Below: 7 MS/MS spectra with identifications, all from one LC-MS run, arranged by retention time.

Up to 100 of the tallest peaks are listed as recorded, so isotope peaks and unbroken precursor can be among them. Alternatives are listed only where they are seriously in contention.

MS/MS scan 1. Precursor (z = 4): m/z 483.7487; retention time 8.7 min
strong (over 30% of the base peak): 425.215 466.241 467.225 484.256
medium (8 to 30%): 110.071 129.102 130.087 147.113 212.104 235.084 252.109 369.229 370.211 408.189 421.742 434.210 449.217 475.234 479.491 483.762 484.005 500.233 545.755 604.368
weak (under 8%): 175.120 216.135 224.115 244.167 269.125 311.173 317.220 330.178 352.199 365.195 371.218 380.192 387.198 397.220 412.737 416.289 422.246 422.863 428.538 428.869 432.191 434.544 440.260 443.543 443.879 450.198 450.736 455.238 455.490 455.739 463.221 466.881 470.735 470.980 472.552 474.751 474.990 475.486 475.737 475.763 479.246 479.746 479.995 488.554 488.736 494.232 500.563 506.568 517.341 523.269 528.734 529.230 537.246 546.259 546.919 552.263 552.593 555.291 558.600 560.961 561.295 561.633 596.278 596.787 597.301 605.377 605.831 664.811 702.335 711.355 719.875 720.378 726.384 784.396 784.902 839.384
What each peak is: y1 (147.113); y3 (317.220); y4 (416.289); y5 (517.341); y6 (604.368); y8++ (421.742); y11++ (605.831); y13++ (719.875); y14++ (784.396); y14+++ (523.269); y15+++ (560.961); y16++++ (455.238); b2 (252.109); b3 (365.195); b4 (494.232); b9++ (545.755); b10++ (596.278); b11++ (664.811); b11+++ (443.543); b12+++ (472.552); y1-H2O (129.102); y1-NH3 (130.087); y8-H2O++ (412.737); y13-NH3++ (711.355); b2-NH3 (235.084); b9-NH3++ (537.246); a2 (224.115); a4 (466.241); precursor-NH3++++ (479.491); HLE internal (380.192); HSTV internal (425.215); immonium H (110.071); y8++ isotope (422.246); b11+++ isotope (443.879); y16++++ isotope (455.490); y16++++ 2nd isotope (455.739); precursor-NH3++++ isotope (479.746); precursor-NH3++++ 2nd isotope (479.995); b9++ isotope (546.259); y15+++ isotope (561.295); y15+++ 2nd isotope (561.633); y6 isotope (605.377); y13++ isotope (720.378); y14++ isotope (784.902)
Best hit: NHLENNPRDTHSTVGLK
Reliability: near certain

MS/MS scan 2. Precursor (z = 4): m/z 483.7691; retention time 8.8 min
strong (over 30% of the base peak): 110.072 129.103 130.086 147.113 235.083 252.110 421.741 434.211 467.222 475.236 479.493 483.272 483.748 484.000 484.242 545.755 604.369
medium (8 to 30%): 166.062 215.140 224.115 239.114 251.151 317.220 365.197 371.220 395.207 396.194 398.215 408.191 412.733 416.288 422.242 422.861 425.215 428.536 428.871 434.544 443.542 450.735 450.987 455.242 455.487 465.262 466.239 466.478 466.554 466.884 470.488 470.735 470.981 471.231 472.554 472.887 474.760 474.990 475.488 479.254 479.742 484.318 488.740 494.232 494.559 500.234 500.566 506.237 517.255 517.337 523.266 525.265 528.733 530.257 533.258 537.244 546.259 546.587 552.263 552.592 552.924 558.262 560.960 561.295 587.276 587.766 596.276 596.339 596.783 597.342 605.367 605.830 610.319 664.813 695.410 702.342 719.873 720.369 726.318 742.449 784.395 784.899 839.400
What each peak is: y1 (147.113); y5 (596.339); y6 (695.410); b2 (251.151); b15+++ (465.262); y1-H2O (129.103); y1-NH3 (130.086); b13-H2O++ (610.319); immonium H (110.072); y5 isotope (597.342)
Best hit: IHASSGTTGKPTVVGYTKK
Reliability: very likely
Likely co-fragmented peptide: NHLENNPRDTHSTVGLK, 4+, precursor 483.75. Ions: b2 (252.110); y3 (317.220); y4 (416.288); y5 (517.337); y6 (604.369)

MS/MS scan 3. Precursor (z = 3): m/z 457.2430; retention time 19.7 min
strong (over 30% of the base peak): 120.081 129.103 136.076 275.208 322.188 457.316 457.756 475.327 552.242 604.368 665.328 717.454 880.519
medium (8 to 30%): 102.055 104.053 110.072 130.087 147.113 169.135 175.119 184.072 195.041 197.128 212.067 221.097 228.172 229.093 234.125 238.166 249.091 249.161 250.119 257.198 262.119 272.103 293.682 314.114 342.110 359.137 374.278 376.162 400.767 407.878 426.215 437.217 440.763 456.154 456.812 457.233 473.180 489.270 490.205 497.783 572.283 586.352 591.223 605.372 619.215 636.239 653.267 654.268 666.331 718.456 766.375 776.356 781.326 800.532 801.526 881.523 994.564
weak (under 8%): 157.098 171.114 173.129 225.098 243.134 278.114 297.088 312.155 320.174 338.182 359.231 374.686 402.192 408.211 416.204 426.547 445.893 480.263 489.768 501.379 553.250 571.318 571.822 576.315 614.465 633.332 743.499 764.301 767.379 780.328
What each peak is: y1 (147.113); y2 (275.208); y3 (374.278); y4 (475.327); y4++ (238.166); y5 (604.368); y6 (717.454); y6++ (359.231); y7 (880.519); y7++ (440.763); y8 (994.564); y8++ (497.783); y9++ (571.318); b2 (229.093); b3 (376.162); b4 (490.205); b5 (653.267); y1-H2O (129.103); y1-NH3 (130.087); y2-H2O (257.198); y4-H2O (457.316); y5-H2O (586.352); y5-H2O++ (293.682); y8-NH3++ (489.270); b2-NH3 (212.067); b3-NH3 (359.137); b4-NH3 (473.180); b5-NH3 (636.239); VK internal (228.172); NF-CO internal (234.125); IE internal (243.134); NY-CO internal (250.119); NF internal (262.119); NY internal (278.114); immonium E (102.055); immonium F (120.081); immonium Y (136.076); y8-NH3++ isotope (489.768); y9++ isotope (571.822); y5 isotope (605.372); b5 isotope (654.268); y6 isotope (718.456); y7 isotope (881.523)
Best hit: NNFNYIETVKK
Reliability: very likely
Lower-ranked matches: NNFNYLETVKK - long shot
I/L variants: identical fragment masses.

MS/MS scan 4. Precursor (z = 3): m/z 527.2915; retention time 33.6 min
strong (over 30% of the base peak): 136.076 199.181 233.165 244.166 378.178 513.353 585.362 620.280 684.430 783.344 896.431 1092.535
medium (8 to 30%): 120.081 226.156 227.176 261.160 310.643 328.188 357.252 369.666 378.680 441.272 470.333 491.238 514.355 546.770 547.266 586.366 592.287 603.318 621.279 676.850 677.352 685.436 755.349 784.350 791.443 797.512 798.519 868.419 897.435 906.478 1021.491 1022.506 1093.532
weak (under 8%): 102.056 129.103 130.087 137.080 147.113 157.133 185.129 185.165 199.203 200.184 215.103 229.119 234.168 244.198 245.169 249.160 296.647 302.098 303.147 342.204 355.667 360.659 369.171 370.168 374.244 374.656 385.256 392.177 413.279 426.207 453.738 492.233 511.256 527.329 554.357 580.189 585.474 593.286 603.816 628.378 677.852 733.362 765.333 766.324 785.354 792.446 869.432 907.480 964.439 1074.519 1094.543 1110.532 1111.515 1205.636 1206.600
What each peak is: y1 (147.113); y2 (244.166); y3 (357.252); y4 (470.333); y5 (585.362); y6 (684.430); y7 (797.512); b4 (491.238); b5 (620.280); b5++ (310.643); b6 (783.344); b6++ (392.177); b7 (896.431); b9 (1110.532); y1-H2O (129.103); y1-NH3 (130.087); y2-H2O (226.156); b2-NH3 (303.147); b6-H2O (765.333); b6-NH3 (766.324); a5 (592.287); a6 (755.349); LL-CO internal (199.181); VD internal (215.103); LL internal (227.176); DL internal (229.119); LVD internal (328.188); DLL internal (342.204); LVDL internal (441.272); immonium E (102.056); immonium Y (136.076); immonium Y isotope (137.080); LL-CO internal isotope (200.184); y2 isotope (245.169); y5 isotope (586.366); a5 isotope (593.286); b5 isotope (621.279); y6 isotope (685.436); b6 isotope (784.350); b6 2nd isotope (785.354); y7 isotope (798.519); b7 isotope (897.435)
Best hit: YRGNEYLVDLLPK
Reliability: near certain

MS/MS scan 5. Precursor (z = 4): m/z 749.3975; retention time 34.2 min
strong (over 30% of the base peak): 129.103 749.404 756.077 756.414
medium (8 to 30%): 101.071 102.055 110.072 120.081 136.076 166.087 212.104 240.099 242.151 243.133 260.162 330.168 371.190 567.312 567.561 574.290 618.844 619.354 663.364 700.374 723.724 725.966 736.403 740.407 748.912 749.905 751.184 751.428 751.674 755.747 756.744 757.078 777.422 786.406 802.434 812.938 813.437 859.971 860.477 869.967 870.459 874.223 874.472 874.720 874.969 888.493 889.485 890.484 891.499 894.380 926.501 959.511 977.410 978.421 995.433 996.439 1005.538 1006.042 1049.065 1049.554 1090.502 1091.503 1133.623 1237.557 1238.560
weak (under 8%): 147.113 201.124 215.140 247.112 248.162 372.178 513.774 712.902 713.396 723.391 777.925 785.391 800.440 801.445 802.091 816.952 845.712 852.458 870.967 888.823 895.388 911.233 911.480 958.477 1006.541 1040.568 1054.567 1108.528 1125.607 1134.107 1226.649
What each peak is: y7 (891.499); y8 (1054.567); y9 (1125.607); y10 (1226.649); y11++ (663.364); y12++ (712.902); y13++ (777.422); y14++ (812.938); y15++ (869.967); y16++ (926.501); y18++ (1005.538); y19++ (1049.065); b2 (201.124); b3 (330.168); b5 (574.290); b7 (785.391); y7-NH3 (874.472); immonium E (102.055); immonium F (120.081); immonium Y (136.076); y13++ isotope (777.925); y14++ isotope (813.437); y18++ isotope (1006.042); y18++ 2nd isotope (1006.541)
Best hit: ISELMPNLSGTINAEVVTAYPKKEFSR
Reliability: near certain

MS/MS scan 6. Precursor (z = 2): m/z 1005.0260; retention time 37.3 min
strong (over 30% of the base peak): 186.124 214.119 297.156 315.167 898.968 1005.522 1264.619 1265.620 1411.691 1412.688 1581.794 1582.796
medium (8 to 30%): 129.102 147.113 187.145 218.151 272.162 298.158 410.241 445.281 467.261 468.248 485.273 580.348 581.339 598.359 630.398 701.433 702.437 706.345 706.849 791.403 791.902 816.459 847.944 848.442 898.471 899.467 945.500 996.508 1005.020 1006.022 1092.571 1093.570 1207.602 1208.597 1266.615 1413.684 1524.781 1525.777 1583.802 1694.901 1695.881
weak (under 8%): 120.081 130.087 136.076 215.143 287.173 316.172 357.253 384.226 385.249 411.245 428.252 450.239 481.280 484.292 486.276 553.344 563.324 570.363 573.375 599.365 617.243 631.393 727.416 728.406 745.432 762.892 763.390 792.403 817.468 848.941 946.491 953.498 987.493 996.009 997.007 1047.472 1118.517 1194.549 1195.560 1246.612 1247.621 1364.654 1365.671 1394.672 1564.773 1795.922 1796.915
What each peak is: y1 (147.113); y2 (218.151); y4 (445.281); y5 (573.375); y6 (630.398); y7 (701.433); y8 (816.459); y9 (945.500); y10 (1092.571); y11 (1207.602); y12 (1264.619); y13 (1411.691); y13++ (706.345); y14 (1524.781); y14++ (762.892); y15 (1581.794); y15++ (791.403); y16 (1694.901); y16++ (847.944); y17 (1795.922); y17++ (898.471); b2 (214.119); b3 (315.167); b4 (428.252); b5 (485.273); b6 (598.359); b7 (745.432); b15 (1564.773); y1-H2O (129.102); y1-NH3 (130.087); y12-H2O (1246.612); y13-NH3 (1394.672); b3-H2O (297.156); b4-H2O (410.241); b5-H2O (467.261); b5-NH3 (468.248); b6-H2O (580.348); b6-NH3 (581.339); b7-H2O (727.416); b7-NH3 (728.406); a2 (186.124); a3 (287.173); a6 (570.363); precursor-H2O++ (996.009); precursor-NH3++ (996.508); precursor++ (1005.020); TIG internal (272.162); TIGL internal (385.249); immonium F (120.081); b3-H2O isotope (298.158); b3 isotope (316.172); b4-H2O isotope (411.245); b5 isotope (486.276); b6 isotope (599.365); y7 isotope (702.437); y13++ isotope (706.849); y14++ isotope (763.390); y15++ isotope (791.902); y15++ 2nd isotope (792.403); y8 isotope (817.468); y16++ isotope (848.442); y16++ 2nd isotope (848.941); y17++ isotope (898.968); y17++ 2nd isotope (899.467); precursor-NH3++ isotope (997.007); y10 isotope (1093.570); y11 isotope (1208.597); y12-H2O isotope (1247.621); y12 isotope (1265.620); y12 2nd isotope (1266.615); y13 isotope (1412.688); y13 2nd isotope (1413.684); y14 isotope (1525.777); y15 isotope (1582.796); y15 2nd isotope (1583.802); y17 isotope (1796.915)
Best hit: NVTIGLFGDFEDAGKNIAK
Reliability: near certain

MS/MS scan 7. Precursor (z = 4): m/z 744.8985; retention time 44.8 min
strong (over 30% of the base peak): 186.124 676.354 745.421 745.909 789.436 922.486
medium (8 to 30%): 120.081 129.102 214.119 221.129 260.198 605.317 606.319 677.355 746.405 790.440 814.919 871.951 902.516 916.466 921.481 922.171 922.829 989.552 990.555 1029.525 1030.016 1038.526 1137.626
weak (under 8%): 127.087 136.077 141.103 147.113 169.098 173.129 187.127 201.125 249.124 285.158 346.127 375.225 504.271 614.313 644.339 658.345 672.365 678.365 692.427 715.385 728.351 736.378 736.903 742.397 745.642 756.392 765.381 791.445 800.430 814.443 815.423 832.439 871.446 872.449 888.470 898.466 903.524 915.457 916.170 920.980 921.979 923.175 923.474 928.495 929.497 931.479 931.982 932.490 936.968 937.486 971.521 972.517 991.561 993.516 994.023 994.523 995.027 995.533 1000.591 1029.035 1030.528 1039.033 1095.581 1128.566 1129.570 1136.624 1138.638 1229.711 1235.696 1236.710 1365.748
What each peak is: y1 (147.113); y2 (260.198); y3 (375.225); y4 (504.271); y5 (605.317); y6 (676.354); y7 (789.436); y8 (902.516); y9 (989.552); y10 (1136.624); y11 (1235.696); b2 (214.119); b3 (285.158); b6 (614.313); b9 (928.495); b11 (1128.566); b16++ (871.446); b17++ (920.980); y1-H2O (129.102); y6-H2O (658.345); y9-NH3 (972.517); b19-H2O++ (1029.035); b19-NH3++ (1029.525); a2 (186.124); SL-CO internal (173.129); SL internal (201.125); TED internal (346.127); immonium F (120.081); a2 isotope (187.127); y5 isotope (606.319); y6 isotope (677.355); y6 2nd isotope (678.365); y7 isotope (790.440); y7 2nd isotope (791.445); b16++ isotope (871.951); b16++ 2nd isotope (872.449); y8 isotope (903.524); b17++ isotope (921.481); b17++ 2nd isotope (921.979); b9 isotope (929.497); y9 isotope (990.555); y9 2nd isotope (991.561); b11 isotope (1129.570); y10 isotope (1137.626); y10 2nd isotope (1138.638)
Best hit: NVAESLASRAEKENLEVFSILATEDLK
Reliability: near certain

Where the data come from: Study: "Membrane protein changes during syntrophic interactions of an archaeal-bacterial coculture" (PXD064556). Species listed for the study: Nitratidesulfovibrio vulgaris str. Hildenborough and Methanococcus maripaludis S2. Conditions of this sample: treatment: monoculture; material: whole cells; medium: CCMA medium, anaerobic, 37 °C; time: stationary phase. Protein digestion was performed with trypsin. MS/MS on Orbitrap Exploris 480, fragmentation by HCD.